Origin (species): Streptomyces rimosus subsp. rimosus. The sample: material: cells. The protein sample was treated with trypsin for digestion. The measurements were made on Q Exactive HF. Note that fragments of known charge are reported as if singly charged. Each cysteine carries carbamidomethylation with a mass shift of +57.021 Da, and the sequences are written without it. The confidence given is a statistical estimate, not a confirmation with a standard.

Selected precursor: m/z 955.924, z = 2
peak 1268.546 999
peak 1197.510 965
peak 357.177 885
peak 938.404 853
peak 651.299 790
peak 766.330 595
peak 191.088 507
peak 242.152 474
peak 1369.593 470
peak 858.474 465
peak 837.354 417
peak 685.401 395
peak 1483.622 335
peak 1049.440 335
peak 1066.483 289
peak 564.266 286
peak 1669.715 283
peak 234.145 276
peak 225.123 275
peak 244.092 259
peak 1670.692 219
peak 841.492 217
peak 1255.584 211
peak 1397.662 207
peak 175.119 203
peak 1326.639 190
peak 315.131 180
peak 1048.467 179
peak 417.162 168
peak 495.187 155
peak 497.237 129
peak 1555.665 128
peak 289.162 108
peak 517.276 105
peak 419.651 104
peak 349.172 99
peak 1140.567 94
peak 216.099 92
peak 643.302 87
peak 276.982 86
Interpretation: IQDANTAMQTADSGGTDSK (99%)
Modifications: none
Monoisotopic mass: 1909.8323 Da
Share of listed intensity explained: 72%
Backbone bonds with an ion: 14 of 18
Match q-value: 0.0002
Protein match: Small secreted protein (SRIMR7_17670, A0ABY3Z363)
Position in protein: 54-72
Ions assigned: 234.15 [y2] | 349.17 [y3] | 564.27 [y6] | 651.30 [y7] | 766.33 [y8] | 837.35 [y9] | 938.40 [y10] | 1066.48 [y11] | 1197.51 [y12] | 1268.55 [y13] | 1369.59 [y14] | 1483.62 [y15] | 1669.72 [y17] | 242.15 [b2] | 357.18 [b3] | 643.30 [b6] | 1048.47 [y11-H2O] | 1049.44 [y11-NH3] | 225.12 [b2-NH3] | 216.10 [internal NT] | 244.09 [internal QD] | 315.13 [internal QDA]